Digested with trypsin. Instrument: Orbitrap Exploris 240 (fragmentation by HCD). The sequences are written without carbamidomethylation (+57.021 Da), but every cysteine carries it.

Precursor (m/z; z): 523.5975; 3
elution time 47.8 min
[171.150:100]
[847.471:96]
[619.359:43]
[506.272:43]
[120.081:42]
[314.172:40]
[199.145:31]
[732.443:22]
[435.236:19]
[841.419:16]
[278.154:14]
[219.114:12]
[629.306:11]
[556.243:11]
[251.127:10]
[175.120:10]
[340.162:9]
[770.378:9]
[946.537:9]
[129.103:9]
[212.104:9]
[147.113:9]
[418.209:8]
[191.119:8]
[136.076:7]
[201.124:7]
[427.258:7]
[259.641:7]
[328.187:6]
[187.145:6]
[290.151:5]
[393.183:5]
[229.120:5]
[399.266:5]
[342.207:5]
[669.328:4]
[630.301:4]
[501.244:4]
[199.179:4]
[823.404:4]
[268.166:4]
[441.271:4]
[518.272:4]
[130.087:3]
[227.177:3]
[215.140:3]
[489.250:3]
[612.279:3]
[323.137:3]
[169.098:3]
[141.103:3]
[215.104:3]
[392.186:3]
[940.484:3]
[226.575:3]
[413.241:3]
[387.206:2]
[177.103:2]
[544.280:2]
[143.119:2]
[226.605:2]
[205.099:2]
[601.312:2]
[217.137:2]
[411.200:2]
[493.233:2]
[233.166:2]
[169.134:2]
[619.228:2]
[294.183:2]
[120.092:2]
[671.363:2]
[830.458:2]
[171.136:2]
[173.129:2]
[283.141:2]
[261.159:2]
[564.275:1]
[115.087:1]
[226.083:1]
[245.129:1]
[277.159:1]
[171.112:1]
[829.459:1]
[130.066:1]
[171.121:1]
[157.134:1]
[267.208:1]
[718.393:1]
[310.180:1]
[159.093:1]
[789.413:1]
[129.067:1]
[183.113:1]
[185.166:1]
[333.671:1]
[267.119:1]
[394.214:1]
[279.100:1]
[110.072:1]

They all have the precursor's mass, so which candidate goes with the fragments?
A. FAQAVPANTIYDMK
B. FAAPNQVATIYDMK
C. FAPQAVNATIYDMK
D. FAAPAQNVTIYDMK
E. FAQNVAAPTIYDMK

The answer is B.

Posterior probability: 0.99
Explained peaks:
120.081,imm(F)
841.419,y7
278.154,y2
219.114,b2
629.306,b6
556.243,y4
340.162,int PNQ
770.378,y6
129.103,y1-18
147.113,y1
191.119,a2
136.076,imm(Y)
290.151,b3
393.183,y3
669.328,y5
501.244,b5
823.404,y7-18
130.087,y1-17
612.279,b6-17
392.186,int IYD
940.484,y8
387.206,b4
601.312,a6
411.200,int APNQ
493.233,int TIYD
283.141,int APN
Probable co-eluting peptide: VVDLLAPYR, charge 2, m/z 523.31; its peaks: y1 175.120, b2 199.145, b3 314.172, b4 427.258, y3 435.236, y4 506.272, y5 619.359, y6 732.443, y7 847.471, y8 946.537